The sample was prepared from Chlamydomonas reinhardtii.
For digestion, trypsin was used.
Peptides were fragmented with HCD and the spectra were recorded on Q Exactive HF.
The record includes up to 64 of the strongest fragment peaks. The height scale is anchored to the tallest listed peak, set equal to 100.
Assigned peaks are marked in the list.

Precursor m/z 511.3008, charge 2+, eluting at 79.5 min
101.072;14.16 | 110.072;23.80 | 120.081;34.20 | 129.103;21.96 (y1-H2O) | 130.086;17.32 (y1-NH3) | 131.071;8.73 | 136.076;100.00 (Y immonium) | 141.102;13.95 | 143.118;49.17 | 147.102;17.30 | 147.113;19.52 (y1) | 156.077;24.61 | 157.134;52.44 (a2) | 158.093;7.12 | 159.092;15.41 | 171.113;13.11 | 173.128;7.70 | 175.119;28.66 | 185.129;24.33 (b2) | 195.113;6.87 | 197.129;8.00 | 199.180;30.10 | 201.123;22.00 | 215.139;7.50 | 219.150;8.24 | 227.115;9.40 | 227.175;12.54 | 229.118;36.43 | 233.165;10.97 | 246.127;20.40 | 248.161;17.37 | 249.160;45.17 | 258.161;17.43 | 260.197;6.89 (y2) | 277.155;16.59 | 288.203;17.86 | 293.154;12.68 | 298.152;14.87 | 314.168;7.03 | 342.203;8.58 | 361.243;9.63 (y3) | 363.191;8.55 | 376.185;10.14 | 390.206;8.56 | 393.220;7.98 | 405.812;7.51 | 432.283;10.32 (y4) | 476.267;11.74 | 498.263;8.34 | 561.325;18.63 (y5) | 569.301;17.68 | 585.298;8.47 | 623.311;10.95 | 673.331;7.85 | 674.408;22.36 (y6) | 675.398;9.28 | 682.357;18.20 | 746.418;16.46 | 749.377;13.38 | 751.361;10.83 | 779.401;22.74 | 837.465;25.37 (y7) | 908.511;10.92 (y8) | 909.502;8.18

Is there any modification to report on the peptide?
None.

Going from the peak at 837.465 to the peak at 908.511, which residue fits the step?
Observed 71.046, residue mass 71.037, matched to alanine (A).

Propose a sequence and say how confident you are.
LAYLEATLK (99%)

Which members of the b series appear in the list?
b2.

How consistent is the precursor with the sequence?
Theoretical m/z = 511.3001, thus error = +1.5 ppm.

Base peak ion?
That's Y immonium at m/z 136.076, in other words the immonium ion of tyrosine.

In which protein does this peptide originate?
Uncharacterized protein (CHLRE_03g161550v5, A8IFZ1), residues 877 to 885.